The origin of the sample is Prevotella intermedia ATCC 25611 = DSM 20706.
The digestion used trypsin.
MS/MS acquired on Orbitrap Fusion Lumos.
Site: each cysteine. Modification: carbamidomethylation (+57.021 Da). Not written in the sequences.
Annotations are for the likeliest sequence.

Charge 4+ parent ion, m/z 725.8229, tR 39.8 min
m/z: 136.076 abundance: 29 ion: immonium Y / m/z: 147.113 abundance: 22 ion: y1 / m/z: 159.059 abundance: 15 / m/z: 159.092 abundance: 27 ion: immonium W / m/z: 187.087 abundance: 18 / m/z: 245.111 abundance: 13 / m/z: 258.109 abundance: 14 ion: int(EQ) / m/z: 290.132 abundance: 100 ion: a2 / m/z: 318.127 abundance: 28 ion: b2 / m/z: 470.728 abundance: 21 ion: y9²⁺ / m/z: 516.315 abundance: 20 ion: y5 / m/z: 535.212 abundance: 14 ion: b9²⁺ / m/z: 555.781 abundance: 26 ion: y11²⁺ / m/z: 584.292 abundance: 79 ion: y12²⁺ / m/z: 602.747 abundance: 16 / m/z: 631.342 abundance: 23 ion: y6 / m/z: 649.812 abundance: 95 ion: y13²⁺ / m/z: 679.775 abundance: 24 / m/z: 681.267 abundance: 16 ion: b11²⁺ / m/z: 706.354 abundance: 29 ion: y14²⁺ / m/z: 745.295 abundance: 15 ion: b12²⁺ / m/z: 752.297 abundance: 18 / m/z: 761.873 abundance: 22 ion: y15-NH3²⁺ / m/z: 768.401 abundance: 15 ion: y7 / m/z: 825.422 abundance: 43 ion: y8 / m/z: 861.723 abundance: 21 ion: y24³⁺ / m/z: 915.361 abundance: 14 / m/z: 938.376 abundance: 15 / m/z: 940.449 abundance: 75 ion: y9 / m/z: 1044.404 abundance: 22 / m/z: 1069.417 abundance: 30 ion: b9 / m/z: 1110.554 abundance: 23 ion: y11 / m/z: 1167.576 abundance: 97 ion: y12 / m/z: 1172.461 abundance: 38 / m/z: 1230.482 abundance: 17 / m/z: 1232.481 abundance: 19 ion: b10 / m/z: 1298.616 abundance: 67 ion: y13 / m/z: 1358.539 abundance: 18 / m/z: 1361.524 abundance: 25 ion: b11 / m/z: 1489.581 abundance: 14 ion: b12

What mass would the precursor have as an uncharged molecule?
Result 2899.262 Da; calc: (m/z − 1.00728) × 4.

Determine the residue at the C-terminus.
That is lysine (K).

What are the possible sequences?
MWDNAHAQDYEQIMGGIDGHDVNGVK 0.99

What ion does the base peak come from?
m/z 290.132 is identified as a2, representing the first 2 residues (MW), charge 1+, minus CO.